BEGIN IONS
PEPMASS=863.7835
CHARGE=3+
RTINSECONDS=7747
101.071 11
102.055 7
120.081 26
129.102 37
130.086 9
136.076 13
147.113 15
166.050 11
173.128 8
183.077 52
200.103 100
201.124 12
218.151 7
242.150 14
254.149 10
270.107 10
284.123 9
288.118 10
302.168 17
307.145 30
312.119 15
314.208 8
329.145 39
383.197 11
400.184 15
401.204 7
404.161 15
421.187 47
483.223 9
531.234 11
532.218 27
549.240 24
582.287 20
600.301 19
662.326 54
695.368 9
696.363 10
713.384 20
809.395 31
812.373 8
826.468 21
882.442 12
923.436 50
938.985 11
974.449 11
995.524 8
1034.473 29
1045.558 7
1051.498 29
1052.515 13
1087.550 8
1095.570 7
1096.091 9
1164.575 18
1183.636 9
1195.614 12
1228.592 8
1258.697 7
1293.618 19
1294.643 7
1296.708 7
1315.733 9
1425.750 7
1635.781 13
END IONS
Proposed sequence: AQEATVLLKDNLELQNFLQNC[Carbamidomethyl]K - 99%
Mods: carbamidomethylation on C21; Molecular formula: C112H185N31O37S; Calculated monoisotopic mass: 2588.3268 Da; Matched intensity: 84%; Backbone bonds with an ion: 18 of 21; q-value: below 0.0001; Taxon: Mus musculus; Residues the ladder does not order: A1-Q2, T5-V6, D10-N11
Annotated peaks:
200.10: b2
662.33: y5
183.08: b2-NH3
923.44: y7
421.19: y3
329.15: b3
129.10: y1-H2O
809.40: y6
307.15: y2
1034.47: y8-NH3
1051.50: y8
532.22: y4-NH3
120.08: F immonium
549.24: y4
826.47: b8
582.29: b6-H2O
713.38: b7
600.30: b6
1293.62: y10
1164.58: y9
404.16: y3-NH3
400.18: b4
147.11: y1
312.12: b3-NH3
242.15: internal LQ
1635.78: y13
882.44: y14²⁺
1195.61: y20²⁺
201.12: internal TV
531.23: y4-H2O
938.99: y15²⁺
101.07: Q immonium
696.36: b7-NH3
483.22: b5-H2O
695.37: b7-H2O
130.09: y1-NH3
1183.64: b11
995.52: y16²⁺
173.13: internal TV-CO
314.21: internal TVL
1095.57: y18²⁺
401.20: internal EATV
1425.75: b13
1296.71: b12
102.06: E immonium

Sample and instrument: The analysed material came from Mus musculus. Sample details: genotype: wild type; material: spleen; extract: integral membrane fraction (carbonate-extracted); time: adult. The digesting enzyme was trypsin.